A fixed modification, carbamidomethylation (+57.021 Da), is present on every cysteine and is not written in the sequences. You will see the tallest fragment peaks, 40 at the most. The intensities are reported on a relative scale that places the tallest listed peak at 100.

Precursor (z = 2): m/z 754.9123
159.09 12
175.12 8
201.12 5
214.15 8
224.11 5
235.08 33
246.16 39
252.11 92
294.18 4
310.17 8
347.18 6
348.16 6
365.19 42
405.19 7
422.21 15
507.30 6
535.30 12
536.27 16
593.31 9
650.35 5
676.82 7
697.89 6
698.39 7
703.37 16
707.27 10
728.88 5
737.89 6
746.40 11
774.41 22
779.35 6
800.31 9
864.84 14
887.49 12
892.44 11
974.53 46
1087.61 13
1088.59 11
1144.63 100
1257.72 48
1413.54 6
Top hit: NHIGISIAGLTADAR (near certain)
Modifications: none
Precursor error: -0.4 ppm
Bonds covered: 10 of 14
Source protein: Proteasome subunit alpha type-1 (PSMA1, P25786)
Protein positions: 68-82
Order taken from the database: G9-D13
Assignments:
m/z 175.12: y1
m/z 201.12: int. IS
m/z 224.11: a2
m/z 235.08: b2-NH3
m/z 246.16: y2
m/z 252.11: b2
m/z 347.18: b3-H2O
m/z 348.16: b3-NH3
m/z 365.19: b3
m/z 405.19: b4-NH3
m/z 422.21: b4
m/z 507.30: a5
m/z 535.30: b5
m/z 697.89: y14++
m/z 698.39: y14++ 13C
m/z 703.37: y7
m/z 746.40: p-NH3++
m/z 774.41: y8
m/z 887.49: y9
m/z 974.53: y10
m/z 1087.61: y11
m/z 1144.63: y12
m/z 1257.72: y13

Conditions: Derived from Homo sapiens. Experimental condition: strain: NB4; material: cells; medium: RPMI-1640; method: label-free nanoLC-MS/MS, Q Exactive, Top10 HCD. Peptide fragmentation: HCD.